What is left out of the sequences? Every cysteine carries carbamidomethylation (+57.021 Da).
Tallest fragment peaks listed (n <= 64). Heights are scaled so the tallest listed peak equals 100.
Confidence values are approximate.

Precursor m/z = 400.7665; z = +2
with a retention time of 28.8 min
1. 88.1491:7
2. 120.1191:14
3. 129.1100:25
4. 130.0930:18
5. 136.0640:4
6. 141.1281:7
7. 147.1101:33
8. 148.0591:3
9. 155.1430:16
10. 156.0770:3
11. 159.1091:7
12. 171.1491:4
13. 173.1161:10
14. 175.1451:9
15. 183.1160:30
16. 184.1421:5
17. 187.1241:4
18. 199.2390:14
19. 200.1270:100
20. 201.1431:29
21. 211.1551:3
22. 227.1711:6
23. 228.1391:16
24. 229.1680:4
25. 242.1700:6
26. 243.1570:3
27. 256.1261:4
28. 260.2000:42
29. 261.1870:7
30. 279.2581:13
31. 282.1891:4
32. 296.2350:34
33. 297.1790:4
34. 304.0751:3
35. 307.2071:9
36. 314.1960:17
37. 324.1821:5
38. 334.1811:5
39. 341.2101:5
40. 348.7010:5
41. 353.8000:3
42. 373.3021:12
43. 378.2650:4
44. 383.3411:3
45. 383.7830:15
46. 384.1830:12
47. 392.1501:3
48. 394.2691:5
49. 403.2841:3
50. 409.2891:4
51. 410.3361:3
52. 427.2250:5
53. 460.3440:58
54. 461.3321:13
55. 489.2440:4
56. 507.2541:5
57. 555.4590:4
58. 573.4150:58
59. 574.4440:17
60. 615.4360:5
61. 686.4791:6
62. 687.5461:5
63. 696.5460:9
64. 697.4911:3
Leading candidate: NLISIIK (confidence 99%)
Mods: none
Theoretical neutral mass: 799.5167 Da
Cleavages seen: 5 of 6
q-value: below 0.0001
Source protein: UDP-N-acetylglucosamine 2-epimerase domain-containing protein (Nmar_0139, A9A1R8)
Fragment ions:
mz,ion
147.11,y1
228.14,b2
260.20,y2
324.18,b3-NH3
341.21,b3
573.42,y5
686.48,y6

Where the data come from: Organism(s): Nitrosopumilus maritimus SCM1. The sample: strain: SCM1; material: whole cells; medium: trace metal clean medium with 1 mM ammonia. Peptides were produced with trypsin as the protease. Tandem mass spectra were obtained on Orbitrap Fusion.